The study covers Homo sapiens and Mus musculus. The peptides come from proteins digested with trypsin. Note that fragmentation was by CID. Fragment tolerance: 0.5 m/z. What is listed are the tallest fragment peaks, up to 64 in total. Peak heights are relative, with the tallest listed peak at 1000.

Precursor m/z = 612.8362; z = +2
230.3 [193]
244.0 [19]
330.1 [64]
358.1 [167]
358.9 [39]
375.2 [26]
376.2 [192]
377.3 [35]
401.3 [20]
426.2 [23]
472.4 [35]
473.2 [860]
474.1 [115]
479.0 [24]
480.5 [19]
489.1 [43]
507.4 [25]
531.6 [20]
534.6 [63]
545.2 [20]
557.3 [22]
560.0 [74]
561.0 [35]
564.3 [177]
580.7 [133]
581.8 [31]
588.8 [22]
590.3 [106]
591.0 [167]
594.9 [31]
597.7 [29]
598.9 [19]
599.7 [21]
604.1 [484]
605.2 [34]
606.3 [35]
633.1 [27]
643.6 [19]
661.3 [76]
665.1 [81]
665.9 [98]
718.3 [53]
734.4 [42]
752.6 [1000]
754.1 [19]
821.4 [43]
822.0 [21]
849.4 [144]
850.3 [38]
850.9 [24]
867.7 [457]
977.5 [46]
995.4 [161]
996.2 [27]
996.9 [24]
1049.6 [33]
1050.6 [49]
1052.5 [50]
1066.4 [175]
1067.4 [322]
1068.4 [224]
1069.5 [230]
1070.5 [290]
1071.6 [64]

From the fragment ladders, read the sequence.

The precursor, m/z 612.8362 with charge state 2+, has neutral mass 1223.658 Da.

y series | from C-terminus | start H2O + H+ (19.018):
y1 376.2: +357.2 = K(+229.16)
y2 507.4: +131.2 = M
y3 564.3: +56.9 = G
y4 665.1: +100.8 = T
y5 752.6: +87.5 = S
y6 867.7: +115.1 = D
Subtracting the last y ion from MH+: 357.0 = Q with the terminal +229.16

The b ions, taken from the N-terminus, build up from a proton (1.007):
b1 358.1: +357.1 = Q with the terminal +229.16
b2 473.2: +115.1 = D
b4 661.3: +188.1 = possibly G + M, or S + T (order not shown)
b5 718.3: +57.0 = G
b6 849.4: +131.1 = M
Final b -> MH+ less water: 357.3 = K(+229.16)

The spectrum matches [+229.1629]-QDSTGMK[+229.1629], whose calculated mass is 1223.659 Da.

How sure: secure
Ion assignments:
y1: 376.2
y2: 507.4
y3: 564.3
y4: 665.1
y5: 752.6
y6: 867.7
b1: 358.1
b2: 473.2
b4: 661.3
b5: 718.3
b6: 849.4
y5-H2O: 734.4
a1: 330.1
a6: 821.4
precursor-H2O²⁺: 604.1
b1 13C: 358.9
y1 13C: 377.3
b2 13C: 474.1
b6 13C: 850.3